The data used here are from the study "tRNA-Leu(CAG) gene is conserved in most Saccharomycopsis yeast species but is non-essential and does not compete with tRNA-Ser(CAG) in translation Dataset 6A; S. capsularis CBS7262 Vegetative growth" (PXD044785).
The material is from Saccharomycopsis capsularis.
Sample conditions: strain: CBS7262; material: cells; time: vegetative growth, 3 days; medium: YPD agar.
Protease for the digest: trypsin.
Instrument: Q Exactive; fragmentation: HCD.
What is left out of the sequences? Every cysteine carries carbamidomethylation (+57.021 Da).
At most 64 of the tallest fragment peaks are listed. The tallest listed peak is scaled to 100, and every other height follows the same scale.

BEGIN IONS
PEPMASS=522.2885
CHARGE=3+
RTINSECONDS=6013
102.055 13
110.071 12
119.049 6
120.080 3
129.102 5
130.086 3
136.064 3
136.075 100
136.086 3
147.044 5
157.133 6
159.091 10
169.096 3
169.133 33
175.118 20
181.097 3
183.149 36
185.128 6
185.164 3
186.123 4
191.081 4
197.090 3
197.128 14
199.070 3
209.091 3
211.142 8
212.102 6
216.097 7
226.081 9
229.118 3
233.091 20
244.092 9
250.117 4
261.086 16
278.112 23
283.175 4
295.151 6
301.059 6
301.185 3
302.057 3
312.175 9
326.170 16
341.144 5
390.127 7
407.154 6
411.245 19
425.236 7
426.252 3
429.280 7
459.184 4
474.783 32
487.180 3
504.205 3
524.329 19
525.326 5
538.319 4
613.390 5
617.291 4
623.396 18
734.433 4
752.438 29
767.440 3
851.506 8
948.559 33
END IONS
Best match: YNEPVPIEVLVHR
Reliability: 0.99
Modifications: none
Formula: C72H113N19O20
Theoretical neutral mass: 1563.8409 Da
Mass error: +1.8 ppm
Explained intensity: 66%
Bonds covered: 9 of 12
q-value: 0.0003
Protein match: Proteasome core particle subunit alpha 3 (DASC09_041490, A0AAV5QQX5)
Location: 101-113
Order not fixed by the main ion series: Y1-N2, V5-I7
Labelled peaks: [(136.08, "imm Y"), (183.15, "int PI-CO"), (169.13, "int PV-CO"), (752.44, "y6"), (278.11, "b2"), (175.12, "y1"), (524.33, "y4"), (411.25, "y3"), (623.40, "y5"), (261.09, "b2-NH3"), (326.17, "int EPV"), (197.13, "int PV"), (102.06, "imm E"), (110.07, "imm H"), (244.09, "int NE"), (226.08, "int NE-H2O"), (312.18, "y2"), (211.14, "int PI"), (390.13, "b3-NH3"), (216.10, "int NE-CO"), (295.15, "y2-NH3"), (407.15, "b3"), (341.14, "int NEP"), (250.12, "a2"), (734.43, "y6-H2O"), (229.12, "int EV"), (487.18, "b4-NH3"), (504.21, "b4")]